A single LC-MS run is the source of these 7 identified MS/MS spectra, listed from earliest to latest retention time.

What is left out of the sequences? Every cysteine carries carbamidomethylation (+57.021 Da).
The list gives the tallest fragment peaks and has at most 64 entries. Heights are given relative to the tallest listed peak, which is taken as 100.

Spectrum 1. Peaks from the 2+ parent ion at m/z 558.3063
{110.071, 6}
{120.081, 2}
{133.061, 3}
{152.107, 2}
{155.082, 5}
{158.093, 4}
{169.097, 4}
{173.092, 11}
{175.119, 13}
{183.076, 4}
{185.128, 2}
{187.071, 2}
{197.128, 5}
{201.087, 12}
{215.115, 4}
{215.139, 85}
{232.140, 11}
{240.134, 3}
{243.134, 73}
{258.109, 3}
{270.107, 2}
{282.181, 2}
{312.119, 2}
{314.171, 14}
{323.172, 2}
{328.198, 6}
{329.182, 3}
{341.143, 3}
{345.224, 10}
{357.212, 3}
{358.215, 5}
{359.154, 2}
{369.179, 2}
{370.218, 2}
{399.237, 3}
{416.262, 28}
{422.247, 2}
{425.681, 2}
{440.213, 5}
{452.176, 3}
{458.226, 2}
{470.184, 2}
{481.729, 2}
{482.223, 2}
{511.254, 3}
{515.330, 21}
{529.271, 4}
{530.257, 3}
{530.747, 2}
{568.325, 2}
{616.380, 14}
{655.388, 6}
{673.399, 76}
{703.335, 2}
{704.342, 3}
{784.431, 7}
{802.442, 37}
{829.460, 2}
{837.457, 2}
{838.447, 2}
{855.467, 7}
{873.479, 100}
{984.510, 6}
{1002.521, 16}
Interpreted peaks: 175.119 (y(1)), 232.140 (y(2)), 345.224 (y(3)), 416.262 (y(4)), 515.330 (y(5)), 616.380 (y(6)), 673.399 (y(7)), 802.442 (y(8)), 873.479 (y(9)), 1002.521 (y(10)), 243.134 (b(2)), 314.171 (b(3)), 158.093 (y(1)-NH3), 215.115 (y(2)-NH3), 328.198 (y(3)-NH3), 399.237 (y(4)-NH3), 655.388 (y(7)-H2O), 784.431 (y(8)-H2O), 855.467 (y(9)-H2O), 984.510 (y(10)-H2O), 482.223 (b(5)-H2O), 215.139 (a(2)), 173.092 (EA-CO internal), 183.076 (EA-H2O internal), 185.128 (AL internal), 187.071 (EG internal), 201.087 (EA internal), 258.109 (AEG internal), 329.182 (GTVA internal), 359.154 (AEGT internal)
Candidate: LEAEGTVALGR
Posterior probability: 99%

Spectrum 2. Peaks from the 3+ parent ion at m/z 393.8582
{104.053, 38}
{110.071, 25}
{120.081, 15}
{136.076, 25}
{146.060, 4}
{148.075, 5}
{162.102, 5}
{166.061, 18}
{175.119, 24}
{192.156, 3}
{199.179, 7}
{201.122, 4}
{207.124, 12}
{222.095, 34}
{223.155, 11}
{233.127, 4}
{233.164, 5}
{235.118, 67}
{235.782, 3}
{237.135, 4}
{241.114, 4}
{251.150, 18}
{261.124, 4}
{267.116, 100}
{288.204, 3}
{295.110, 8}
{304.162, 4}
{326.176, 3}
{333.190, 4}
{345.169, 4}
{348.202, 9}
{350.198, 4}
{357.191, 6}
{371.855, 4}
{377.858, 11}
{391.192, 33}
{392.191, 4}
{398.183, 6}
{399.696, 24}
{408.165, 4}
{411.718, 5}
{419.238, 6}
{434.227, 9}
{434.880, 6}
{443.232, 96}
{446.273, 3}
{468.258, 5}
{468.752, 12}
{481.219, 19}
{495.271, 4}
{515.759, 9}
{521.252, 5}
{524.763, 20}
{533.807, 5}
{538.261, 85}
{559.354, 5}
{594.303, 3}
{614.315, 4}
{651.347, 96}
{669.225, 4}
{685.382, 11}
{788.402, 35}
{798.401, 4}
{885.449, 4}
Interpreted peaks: 175.119 (y(1)), 304.162 (y(2)), 391.192 (y(3)), 538.261 (y(4)), 651.347 (y(5)), 326.176 (y(5)++), 788.402 (y(6)), 885.449 (y(7)), 443.232 (y(7)++), 524.763 (y(8)++), 295.110 (b(2)), 261.124 (y(4)-NH3++), 434.227 (y(7)-H2O++), 515.759 (y(8)-H2O++), 267.116 (a(2)), 207.124 (PH-CO internal), 223.155 (HL-CO internal), 235.118 (PH internal), 251.150 (HL internal), 348.202 (PHL internal), 398.183 (YPH internal), 495.271 (PHLF internal), 104.053 (imm(M)), 110.071 (imm(H)), 120.081 (imm(F)), 136.076 (imm(Y))
Candidate: MYPHLFSER
Posterior probability: 99%

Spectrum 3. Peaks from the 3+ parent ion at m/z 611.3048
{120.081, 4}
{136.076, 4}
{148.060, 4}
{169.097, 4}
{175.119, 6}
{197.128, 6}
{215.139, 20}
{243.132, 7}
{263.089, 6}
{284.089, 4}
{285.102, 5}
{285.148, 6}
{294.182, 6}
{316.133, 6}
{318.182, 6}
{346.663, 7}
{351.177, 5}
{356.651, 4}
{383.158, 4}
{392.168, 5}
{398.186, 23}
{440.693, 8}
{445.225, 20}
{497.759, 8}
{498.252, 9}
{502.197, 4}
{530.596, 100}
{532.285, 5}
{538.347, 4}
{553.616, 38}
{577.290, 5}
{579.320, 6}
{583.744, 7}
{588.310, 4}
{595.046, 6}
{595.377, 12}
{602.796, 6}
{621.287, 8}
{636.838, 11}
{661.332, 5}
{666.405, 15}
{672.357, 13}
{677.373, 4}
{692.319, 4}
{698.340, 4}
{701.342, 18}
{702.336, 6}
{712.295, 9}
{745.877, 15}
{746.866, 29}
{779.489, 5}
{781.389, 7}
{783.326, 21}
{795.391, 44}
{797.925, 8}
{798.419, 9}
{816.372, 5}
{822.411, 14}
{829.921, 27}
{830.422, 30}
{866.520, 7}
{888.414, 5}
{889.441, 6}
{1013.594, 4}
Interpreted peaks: 175.119 (y(1)), 701.342 (y(6)), 351.177 (y(6)++), 816.372 (y(7)), 698.340 (y(12)++), 746.866 (y(13)++), 795.391 (y(14)++), 530.596 (y(14)+++), 243.132 (b(2)), 215.139 (a(2))
Candidate: ELPPELSHLDPNSPMR
Posterior probability: 90%

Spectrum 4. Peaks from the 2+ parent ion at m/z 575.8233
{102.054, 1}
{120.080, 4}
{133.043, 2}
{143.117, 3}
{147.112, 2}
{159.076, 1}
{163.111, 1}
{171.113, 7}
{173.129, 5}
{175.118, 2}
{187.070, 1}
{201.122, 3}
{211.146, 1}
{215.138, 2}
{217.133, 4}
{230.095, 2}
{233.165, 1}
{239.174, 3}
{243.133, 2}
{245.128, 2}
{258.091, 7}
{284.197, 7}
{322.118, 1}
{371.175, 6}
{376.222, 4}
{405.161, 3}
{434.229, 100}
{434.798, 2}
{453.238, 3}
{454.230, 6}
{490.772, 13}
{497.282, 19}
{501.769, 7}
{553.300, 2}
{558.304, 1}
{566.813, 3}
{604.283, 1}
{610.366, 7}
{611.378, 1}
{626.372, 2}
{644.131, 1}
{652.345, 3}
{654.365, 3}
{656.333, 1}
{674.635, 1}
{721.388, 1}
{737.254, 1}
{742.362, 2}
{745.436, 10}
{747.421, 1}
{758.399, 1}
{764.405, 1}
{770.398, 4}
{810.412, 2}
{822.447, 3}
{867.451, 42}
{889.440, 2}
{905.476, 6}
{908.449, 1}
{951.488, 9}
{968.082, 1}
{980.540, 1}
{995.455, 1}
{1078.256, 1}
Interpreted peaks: 175.118 (y(1)), 497.282 (y(5)), 610.366 (y(6)), 770.398 (y(7)), 867.451 (y(8)), 434.229 (y(8)++), 980.540 (y(9)), 490.772 (y(9)++), 171.113 (b(2)), 284.197 (b(3)), 654.365 (b(6)), 143.117 (a(2)), 626.372 (a(6)), 566.813 (prec-H2O++), 211.146 (LP internal), 230.095 (PC-CO internal), 258.091 (PC internal), 371.175 (LPC internal), 133.043 (imm(C(cam)))
Candidate: GLLPCLPPGAR
Posterior probability: 99%

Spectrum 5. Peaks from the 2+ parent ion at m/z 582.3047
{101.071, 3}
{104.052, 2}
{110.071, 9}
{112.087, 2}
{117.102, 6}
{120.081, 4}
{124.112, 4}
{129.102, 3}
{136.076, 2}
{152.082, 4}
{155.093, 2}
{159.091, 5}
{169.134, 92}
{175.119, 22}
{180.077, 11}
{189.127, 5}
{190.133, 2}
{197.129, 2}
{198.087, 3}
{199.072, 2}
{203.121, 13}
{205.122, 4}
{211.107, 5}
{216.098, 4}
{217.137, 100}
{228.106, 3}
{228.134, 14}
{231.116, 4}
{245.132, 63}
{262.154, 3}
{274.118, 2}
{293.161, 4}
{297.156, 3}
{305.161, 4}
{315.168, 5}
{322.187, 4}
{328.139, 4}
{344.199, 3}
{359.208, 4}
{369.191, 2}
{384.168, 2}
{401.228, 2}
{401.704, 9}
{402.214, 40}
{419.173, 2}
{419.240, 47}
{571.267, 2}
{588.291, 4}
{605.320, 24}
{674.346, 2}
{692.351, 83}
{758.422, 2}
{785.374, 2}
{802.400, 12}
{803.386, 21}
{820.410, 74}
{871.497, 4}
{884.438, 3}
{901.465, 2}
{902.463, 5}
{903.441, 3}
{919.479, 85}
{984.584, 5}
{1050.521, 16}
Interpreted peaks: 175.119 (y(1)), 322.187 (y(2)), 419.240 (y(3)), 605.320 (y(4)), 692.351 (y(5)), 820.410 (y(6)), 919.479 (y(7)), 1050.521 (y(8)), 245.132 (b(2)), 344.199 (b(3)), 305.161 (y(2)-NH3), 401.228 (y(3)-H2O), 402.214 (y(3)-NH3), 588.291 (y(4)-NH3), 674.346 (y(5)-H2O), 802.400 (y(6)-H2O), 803.386 (y(6)-NH3), 401.704 (y(6)-H2O++), 901.465 (y(7)-H2O), 217.137 (a(2)), 198.087 (QS-H2O internal), 203.121 (MV-CO internal), 216.098 (QS internal), 228.134 (VQ internal), 231.116 (MV internal), 274.118 (SW internal), 297.156 (VQS-H2O internal), 315.168 (VQS internal), 101.071 (imm(Q)), 104.052 (imm(M)), 112.087 (imm(R-NH3)), 120.081 (imm(F)), 159.091 (imm(W))
Candidate: LMVQSWPFR
Posterior probability: 99%

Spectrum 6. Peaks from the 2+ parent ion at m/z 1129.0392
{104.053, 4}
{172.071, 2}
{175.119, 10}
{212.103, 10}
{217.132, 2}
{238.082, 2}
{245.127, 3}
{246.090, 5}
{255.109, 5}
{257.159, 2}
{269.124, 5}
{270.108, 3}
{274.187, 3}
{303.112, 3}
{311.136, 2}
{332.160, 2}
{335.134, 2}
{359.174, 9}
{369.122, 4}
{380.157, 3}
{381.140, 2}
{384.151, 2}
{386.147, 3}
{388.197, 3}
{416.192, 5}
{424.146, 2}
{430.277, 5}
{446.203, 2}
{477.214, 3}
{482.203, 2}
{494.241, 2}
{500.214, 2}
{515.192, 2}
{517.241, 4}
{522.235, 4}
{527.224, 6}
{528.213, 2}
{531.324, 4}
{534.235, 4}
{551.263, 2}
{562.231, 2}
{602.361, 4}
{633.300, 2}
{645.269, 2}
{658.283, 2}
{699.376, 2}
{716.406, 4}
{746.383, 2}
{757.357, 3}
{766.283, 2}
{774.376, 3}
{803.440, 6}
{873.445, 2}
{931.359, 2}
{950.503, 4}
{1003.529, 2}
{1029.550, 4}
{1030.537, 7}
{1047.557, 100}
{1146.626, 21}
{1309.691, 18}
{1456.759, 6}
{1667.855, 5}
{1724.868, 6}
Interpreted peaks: 175.119 (y(1)), 274.187 (y(2)), 430.277 (y(4)), 531.324 (y(5)), 602.361 (y(6)), 716.406 (y(7)), 803.440 (y(8)), 950.503 (y(9)), 1047.557 (y(10)), 1146.626 (y(11)), 1309.691 (y(12)), 1456.759 (y(13)), 1667.855 (y(15)), 1724.868 (y(16)), 246.090 (b(2)), 303.112 (b(3)), 257.159 (y(2)-NH3), 699.376 (y(7)-NH3), 1029.550 (y(10)-H2O), 1030.537 (y(10)-NH3), 386.147 (b(4)-H2O), 515.192 (b(5)-H2O), 931.359 (b(9)-NH3), 172.071 (NG internal), 212.103 (PN internal), 217.132 (PF-CO internal), 245.127 (PF internal), 269.124 (GPN internal), 332.160 (PFS internal), 359.174 (PNF internal), 416.192 (GPNF internal), 446.203 (PFSN internal), 517.241 (PFSNA internal), 522.235 (PNFY internal), 104.053 (imm(M))
Candidate: MNGTEGPNFYVPFSNATGVVR
Posterior probability: 99%

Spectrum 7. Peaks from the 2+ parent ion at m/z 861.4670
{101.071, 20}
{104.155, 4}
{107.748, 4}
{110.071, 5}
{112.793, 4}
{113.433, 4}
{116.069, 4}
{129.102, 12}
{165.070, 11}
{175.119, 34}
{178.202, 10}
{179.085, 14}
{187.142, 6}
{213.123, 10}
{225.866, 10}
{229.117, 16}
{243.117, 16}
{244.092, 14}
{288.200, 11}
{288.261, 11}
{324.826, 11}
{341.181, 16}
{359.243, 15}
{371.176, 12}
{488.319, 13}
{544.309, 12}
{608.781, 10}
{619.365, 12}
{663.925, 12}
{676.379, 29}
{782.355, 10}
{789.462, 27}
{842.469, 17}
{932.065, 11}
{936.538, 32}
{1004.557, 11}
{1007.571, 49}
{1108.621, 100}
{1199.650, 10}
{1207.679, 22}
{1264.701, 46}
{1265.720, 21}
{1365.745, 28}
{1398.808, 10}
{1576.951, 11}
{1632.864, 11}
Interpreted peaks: 175.119 (y(1)), 288.200 (y(2)), 488.319 (y(4)), 619.365 (y(5)), 676.379 (y(6)), 789.462 (y(7)), 936.538 (y(8)), 1007.571 (y(9)), 1108.621 (y(10)), 1207.679 (y(11)), 1264.701 (y(12)), 1365.745 (y(13)), 229.117 (b(2)), 244.092 (DQ internal), 101.071 (imm(Q))
Candidate: LDQTGVTAFLGMSILR
Posterior probability: 99%

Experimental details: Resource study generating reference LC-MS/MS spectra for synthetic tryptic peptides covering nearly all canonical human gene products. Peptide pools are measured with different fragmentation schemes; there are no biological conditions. Experimental condition: run type: standard. Acquired with HCD fragmentation. Origin: chemical peptide synthesis.